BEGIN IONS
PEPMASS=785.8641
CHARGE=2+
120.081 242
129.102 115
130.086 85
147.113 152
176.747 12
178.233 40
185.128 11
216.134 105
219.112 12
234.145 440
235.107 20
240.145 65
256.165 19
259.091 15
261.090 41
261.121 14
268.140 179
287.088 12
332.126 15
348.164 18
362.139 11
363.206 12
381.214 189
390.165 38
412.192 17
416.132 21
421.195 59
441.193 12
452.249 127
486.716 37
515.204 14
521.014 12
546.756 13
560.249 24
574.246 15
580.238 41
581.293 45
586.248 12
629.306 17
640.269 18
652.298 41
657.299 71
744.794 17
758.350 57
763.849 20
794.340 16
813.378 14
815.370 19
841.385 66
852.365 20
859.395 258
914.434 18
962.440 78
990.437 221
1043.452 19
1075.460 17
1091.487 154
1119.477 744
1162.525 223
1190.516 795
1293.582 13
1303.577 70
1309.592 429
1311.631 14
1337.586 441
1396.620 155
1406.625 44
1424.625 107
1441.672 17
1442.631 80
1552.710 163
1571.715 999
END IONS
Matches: {"(pyro)-QRPYETTMEAFSK": 0.99}
Molecular formula: C69H103N17O23S | Error: +0.2 ppm | Share of listed intensity explained: 77% | Cleavages seen: 9 of 12 | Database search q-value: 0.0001 | Measured neutral mass: 1569.714 Da
Marked peaks:
| m/z | ion |
|---|---|
| 147.113 | y1 |
| 234.145 | y2 |
| 381.214 | y3 |
| 452.249 | y4 |
| 581.293 | y5 |
| 813.378 | y7 |
| 914.434 | y8 |
| 1303.577 | y11 |
| 652.298 | y11++ |
| 268.140 | b2 |
| 657.299 | b5 |
| 758.350 | b6 |
| 859.395 | b7 |
| 990.437 | b8 |
| 1119.477 | b9 |
| 1190.516 | b10 |
| 1337.586 | b11 |
| 1424.625 | b12 |
| 129.102 | y1-H2O |
| 130.086 | y1-NH3 |
| 216.134 | y2-H2O |
| 363.206 | y3-H2O |
| 1441.672 | y12-H2O |
| 348.164 | b3-NH3 |
| 640.269 | b5-NH3 |
| 841.385 | b7-H2O |
| 421.195 | b7-H2O++ |
| 486.716 | b8-H2O++ |
| 240.145 | a2 |
| 629.306 | a5 |
| 962.440 | a8 |
| 1091.487 | a9 |
| 1162.525 | a10 |
| 1309.592 | a11 |
| 1396.620 | a12 |
| 219.112 | AF internal |
| 235.107 | FS internal |
| 261.090 | ME internal |
| 332.126 | MEA internal |
| 362.139 | TME internal |
| 390.165 | PYE internal |
| 120.081 | immonium F |

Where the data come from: The study covers Spodoptera frugiperda and Trichoplusia ni. Experimental condition: strain: High Five; material: cells; extract: tryptic peptides, high pH reversed-phase prefractionated; method: MaxQuant Andromeda peak list, HCD FTMS. The digesting enzyme was trypsin. The peak lists were processed by MaxQuant, which moves fragments of known charge to their 1+ m/z.